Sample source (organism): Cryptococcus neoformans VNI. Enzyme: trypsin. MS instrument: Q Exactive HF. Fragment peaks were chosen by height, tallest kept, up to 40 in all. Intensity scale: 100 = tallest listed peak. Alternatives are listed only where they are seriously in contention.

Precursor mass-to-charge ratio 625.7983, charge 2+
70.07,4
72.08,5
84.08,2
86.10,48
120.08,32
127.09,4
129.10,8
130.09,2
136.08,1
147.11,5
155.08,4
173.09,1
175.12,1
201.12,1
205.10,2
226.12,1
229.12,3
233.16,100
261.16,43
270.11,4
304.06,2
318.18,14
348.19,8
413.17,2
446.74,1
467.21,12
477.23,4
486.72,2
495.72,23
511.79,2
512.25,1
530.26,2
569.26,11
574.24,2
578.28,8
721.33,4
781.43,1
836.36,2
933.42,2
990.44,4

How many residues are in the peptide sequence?
Peptide length = 11 residues.

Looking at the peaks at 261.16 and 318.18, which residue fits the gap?
Here the gap is 57.02, a match for glycine (G) with its residue mass of 57.02.

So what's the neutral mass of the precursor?
A neutral mass of 1249.582 Da follows from (m/z − 1.00728) × 2.

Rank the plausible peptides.
LFGPDE(+14.02)TESNK (90%)

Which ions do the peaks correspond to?
233.16 = a2 | 86.10 = imm L/I | 261.16 = b2 | 120.08 = imm F | 495.72 = y9^2+ | 318.18 = b3 | 467.21 = y8^2+ | 569.26 = y10^2+ | 129.10 = y1-H2O | 578.28 = y5 | 348.19 = y3 | 147.11 = y1 | 270.11 = internal-GPD | 155.08 = internal-GP | 127.09 = internal-GP-CO | 70.07 = imm P | 990.44 = b9 | 721.33 = y6 | 477.23 = y4 | 933.42 = y8 | 205.10 = internal-FG | 413.17 = internal-GPDE(+14.02) | 84.08 = imm K-NH3 | 836.36 = y7 | 486.72 = y9-H2O^2+ | 130.09 = y1-NH3 | 530.26 = b5 | 512.25 = b5-H2O

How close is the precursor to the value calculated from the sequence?
A theoretical m/z of 625.7986 puts the error at -0.5 ppm.

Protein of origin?
Phosphoketolase (CNAG_06923, J9VR37), residues 432 to 442.

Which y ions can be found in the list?
y1, y3, y4, y5, y6, y7, y8, y9 and y10.